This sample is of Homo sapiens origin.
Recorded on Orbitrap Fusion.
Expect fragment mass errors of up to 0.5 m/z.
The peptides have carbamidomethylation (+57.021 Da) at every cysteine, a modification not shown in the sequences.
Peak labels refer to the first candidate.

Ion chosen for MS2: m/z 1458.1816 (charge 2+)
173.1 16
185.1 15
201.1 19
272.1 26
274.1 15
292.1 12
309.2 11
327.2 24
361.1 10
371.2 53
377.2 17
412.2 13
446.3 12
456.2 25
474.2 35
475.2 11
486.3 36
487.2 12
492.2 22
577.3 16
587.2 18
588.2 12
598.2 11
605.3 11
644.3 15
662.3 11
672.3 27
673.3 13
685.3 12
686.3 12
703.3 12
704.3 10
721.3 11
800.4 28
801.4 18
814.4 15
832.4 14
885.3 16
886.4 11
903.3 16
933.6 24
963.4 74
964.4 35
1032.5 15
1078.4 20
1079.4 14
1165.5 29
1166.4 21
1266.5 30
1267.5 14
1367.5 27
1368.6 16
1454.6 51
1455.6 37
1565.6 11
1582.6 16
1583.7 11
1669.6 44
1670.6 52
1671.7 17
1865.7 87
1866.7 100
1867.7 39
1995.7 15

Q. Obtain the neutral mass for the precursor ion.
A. M = (m/z − 1.00728) × 2 = 2914.349 Da.

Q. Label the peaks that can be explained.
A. 1866.7 -> y16 M+1, 1865.7 -> y16, 963.4 -> y7, 371.2 -> y3, 1670.6 -> y14 M+1, 1454.6 -> y12, 1669.6 -> y14, 1455.6 -> y12 M+1, 486.3 -> y4, 964.4 -> y7 M+1, 474.2 -> b5-H2O, 1266.5 -> y10, 1165.5 -> y9, 800.4 -> y6, 1367.5 -> y11, 672.3 -> y5, 272.1 -> y2, 933.6 -> y16 2+, 492.2 -> b5, 1166.4 -> y9 M+1, 1078.4 -> y8, 201.1 -> b2, 587.2 -> b6-H2O, 801.4 -> y6 M+1, 577.3 -> a6, 903.3 -> b10-H2O, 173.1 -> a2, 885.3 -> y15 2+, 1368.6 -> y11 M+1, 1582.6 -> y13, 185.1 -> y1, 644.3 -> b7-H2O, 1032.5 -> b11-H2O, 832.4 -> b9-H2O, 1079.4 -> y8 M+1, 1267.5 -> y10 M+1, 673.3 -> y5 M+1, 487.2 -> y4 M+1, 605.3 -> b6, 662.3 -> b7, 475.2 -> b5-H2O M+1, 721.3 -> a8, 1565.6 -> y13-NH3, 1583.7 -> y13 M+1

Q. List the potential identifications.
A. SIFSGIGSTAEPVSQSTTSDYQWDVSR(+10.01)
Match confidence: 99%

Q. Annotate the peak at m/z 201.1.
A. Peak at m/z 201.1, assigned b2: the first 2 residues (SI), charge 1+.

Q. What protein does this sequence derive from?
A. Protein LYRIC (MTDH, Q86UE4), residues 344 to 370.